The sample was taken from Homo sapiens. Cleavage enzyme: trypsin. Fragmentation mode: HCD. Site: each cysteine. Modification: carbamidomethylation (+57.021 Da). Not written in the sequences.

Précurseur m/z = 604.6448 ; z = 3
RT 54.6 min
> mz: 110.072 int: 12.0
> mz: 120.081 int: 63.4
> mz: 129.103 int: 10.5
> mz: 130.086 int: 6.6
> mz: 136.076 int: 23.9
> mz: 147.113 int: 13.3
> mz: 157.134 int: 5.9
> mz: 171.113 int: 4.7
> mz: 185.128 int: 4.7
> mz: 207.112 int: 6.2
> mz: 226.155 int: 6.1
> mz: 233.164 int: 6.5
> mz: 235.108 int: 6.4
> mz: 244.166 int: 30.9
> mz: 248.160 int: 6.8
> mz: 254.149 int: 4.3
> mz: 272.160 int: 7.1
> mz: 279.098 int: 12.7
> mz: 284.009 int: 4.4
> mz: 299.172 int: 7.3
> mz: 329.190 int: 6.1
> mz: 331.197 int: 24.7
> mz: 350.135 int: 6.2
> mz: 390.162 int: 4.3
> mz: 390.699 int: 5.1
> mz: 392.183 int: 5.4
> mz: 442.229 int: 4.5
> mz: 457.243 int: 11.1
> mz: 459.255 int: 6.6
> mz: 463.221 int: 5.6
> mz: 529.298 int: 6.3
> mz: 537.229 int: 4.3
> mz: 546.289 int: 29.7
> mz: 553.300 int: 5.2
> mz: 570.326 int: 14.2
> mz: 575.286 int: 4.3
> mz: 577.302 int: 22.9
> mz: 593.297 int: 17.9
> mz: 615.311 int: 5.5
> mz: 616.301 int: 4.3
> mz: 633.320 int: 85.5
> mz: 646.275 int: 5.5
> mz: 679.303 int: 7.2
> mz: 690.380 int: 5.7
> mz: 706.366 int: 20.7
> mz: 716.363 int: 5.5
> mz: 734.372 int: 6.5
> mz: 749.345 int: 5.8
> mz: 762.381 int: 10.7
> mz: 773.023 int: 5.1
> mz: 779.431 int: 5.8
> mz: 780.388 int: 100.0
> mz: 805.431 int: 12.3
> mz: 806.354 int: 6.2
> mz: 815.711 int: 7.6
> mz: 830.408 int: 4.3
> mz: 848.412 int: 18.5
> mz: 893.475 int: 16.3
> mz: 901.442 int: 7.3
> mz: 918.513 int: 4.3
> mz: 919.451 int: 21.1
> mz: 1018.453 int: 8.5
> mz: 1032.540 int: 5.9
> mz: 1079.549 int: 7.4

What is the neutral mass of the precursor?
The calculation (m/z − 1.00728) × 3 returns 1810.913 Da.

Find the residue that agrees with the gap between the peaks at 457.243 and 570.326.
The spacing comes out at 113.083. That corresponds to leucine or isoleucine (L/I), residue mass 113.084.

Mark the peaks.
120.081,immonium F
129.103,y1-H2O
130.086,y1-NH3
136.076,immonium Y
147.113,y1
157.134,AL-CO internal
171.113,b2
185.128,AL internal
207.112,FS-CO internal
226.155,y2-H2O
235.108,FS internal
244.166,y2
254.149,SAL-H2O internal
272.160,SAL internal
279.098,YD internal
299.172,b3
331.197,y3
350.135,YDA internal
390.162,SSQS internal
390.699,y7^2
392.183,LYD internal
442.229,y4-NH3
457.243,b5
459.255,y4
463.221,ALYD internal
546.289,y5
553.300,b6-NH3
570.326,b6
615.311,y6-H2O
616.301,y6-NH3
633.320,y6
716.363,b7-NH3
762.381,y7-H2O
780.388,y7
830.408,b8-H2O
848.412,b8
893.475,y8
901.442,b9-H2O
919.451,b9
1032.540,b10

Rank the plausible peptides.
IGQSALYDALFSSQSPK
Reliability: very high

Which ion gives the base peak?
mz=780.388; ion=y7; description=the last 7 residues (FSSQSPK), charge 1+

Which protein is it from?
RANBP2-like and GRIP domain-containing protein 5/6 (RGPD5, Q99666), residues 381 to 397; it is shared, with other genes numbering 1.